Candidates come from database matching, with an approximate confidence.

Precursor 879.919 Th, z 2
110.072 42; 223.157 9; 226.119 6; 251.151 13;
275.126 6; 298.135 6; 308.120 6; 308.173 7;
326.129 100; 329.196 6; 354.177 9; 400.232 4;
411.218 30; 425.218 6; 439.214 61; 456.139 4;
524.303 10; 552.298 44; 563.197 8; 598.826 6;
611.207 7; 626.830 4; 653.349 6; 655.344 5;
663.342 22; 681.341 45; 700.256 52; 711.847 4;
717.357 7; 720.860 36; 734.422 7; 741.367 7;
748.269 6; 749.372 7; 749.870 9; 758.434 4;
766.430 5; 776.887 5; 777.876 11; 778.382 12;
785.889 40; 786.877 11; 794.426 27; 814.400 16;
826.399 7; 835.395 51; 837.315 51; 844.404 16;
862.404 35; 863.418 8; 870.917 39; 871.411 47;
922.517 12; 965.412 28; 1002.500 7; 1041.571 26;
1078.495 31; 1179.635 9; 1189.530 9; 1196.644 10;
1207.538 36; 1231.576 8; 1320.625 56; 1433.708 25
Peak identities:
563.197,y6
700.256,y7
837.315,y8
965.412,y9
1078.495,y10
1207.538,y11
1320.625,y12
1433.708,y13
717.357,y13 2+
785.889,y14 2+
814.400,y15 2+
326.129,b3
439.214,b4
552.298,b5
681.341,b6
794.426,b7
922.517,b8
1196.644,b10
598.826,b10 2+
663.342,b11 2+
720.860,b12 2+
749.372,b13 2+
777.876,b14 2+
835.395,b15 2+
1189.530,y11-H2O
776.887,y14-H2O 2+
308.120,b3-H2O
1041.571,b9-H2O
711.847,b12-H2O 2+
298.135,a3
411.218,a4
524.303,a5
653.349,a6
766.430,a7
870.917,p-H2O 2+
871.411,p-NH3 2+
223.157,HL-CO internal
251.151,HL internal
275.126,HH internal
308.173,GHL internal
110.072,imm(H)
749.870,b13 2+ M+1
778.382,b14 2+ M+1
Possible identities: {"MGHLLELKHHEN[+0.9840]GGDA": "very strong, 99%"}
Modifications: deamidation on N12 | Molecular formula: C74H115N23O25S | Calculated mass: 1757.8155 Da | Intensity explained: 86% | Protein match: Riboflavin biosynthesis protein RibBA (ribAB, Q72CT4) | Position in protein: 394-409 | Taxon: Nitratidesulfovibrio vulgaris

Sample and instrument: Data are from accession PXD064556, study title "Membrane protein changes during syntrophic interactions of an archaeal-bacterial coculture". Species listed for the study: Nitratidesulfovibrio vulgaris str. Hildenborough and Methanococcus maripaludis S2. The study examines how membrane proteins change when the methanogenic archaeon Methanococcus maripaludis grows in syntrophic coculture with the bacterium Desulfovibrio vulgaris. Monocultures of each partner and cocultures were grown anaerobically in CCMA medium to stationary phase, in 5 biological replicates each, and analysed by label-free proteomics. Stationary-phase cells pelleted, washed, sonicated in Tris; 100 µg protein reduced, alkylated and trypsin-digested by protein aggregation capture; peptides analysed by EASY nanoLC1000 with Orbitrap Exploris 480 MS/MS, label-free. The sample: material: whole cells; medium: CCMA medium, anaerobic, 37 °C; time: stationary phase. Cleavage enzyme: trypsin. Acquired on Orbitrap Exploris 480 with HCD.